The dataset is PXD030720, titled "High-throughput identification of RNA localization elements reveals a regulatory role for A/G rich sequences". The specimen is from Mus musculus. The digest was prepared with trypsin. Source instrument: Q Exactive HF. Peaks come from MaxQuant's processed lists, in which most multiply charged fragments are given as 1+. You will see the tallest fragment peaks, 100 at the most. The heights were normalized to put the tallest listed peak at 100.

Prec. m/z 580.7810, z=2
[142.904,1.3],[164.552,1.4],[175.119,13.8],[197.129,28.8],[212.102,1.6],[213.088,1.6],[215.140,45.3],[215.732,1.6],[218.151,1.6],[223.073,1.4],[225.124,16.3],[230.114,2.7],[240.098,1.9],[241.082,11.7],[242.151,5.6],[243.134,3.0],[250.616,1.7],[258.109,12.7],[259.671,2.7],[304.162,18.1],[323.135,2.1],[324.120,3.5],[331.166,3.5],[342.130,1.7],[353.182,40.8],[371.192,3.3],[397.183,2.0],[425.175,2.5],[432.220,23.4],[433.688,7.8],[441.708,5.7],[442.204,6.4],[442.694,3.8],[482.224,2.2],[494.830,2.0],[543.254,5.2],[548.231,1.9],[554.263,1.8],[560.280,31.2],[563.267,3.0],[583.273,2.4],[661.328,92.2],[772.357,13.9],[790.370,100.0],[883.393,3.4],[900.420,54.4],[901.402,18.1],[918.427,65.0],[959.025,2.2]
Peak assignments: 175.119 is y1 +R, 304.162 is y2 +E, 432.220 is y3 +Q, 560.280 is y4 +Q, 661.328 is y5 +T, 331.166 is y5^2, 790.370 is y6 +E, 918.427 is y7 +Q, 243.134 is b2 +EL, 371.192 is b3 +Q, 543.254 is y4-NH3, 772.357 is y6-H2O, 900.420 is y7-H2O, 901.402 is y7-NH3, 225.124 is b2-H2O, 353.182 is b3-H2O, 482.224 is b4-H2O, 583.273 is b5-H2O, 215.140 is a2, 212.102 is int. TQ-H2O, 230.114 is int. TQ, 240.098 is int. QE-H2O, 242.151 is int. LQ, 258.109 is int. QE
ID: ELQETQQER
Confidence in the match: very high
Precursor error: +0.4 ppm | Backbone bonds with an ion: 7 of 8 | Protein: Neurosecretory protein VGF (Vgf, Q0VGU4) | Position in protein: 353-361 | Protein's organism: Mus musculus | Residues whose order the peaks leave open: E1-L2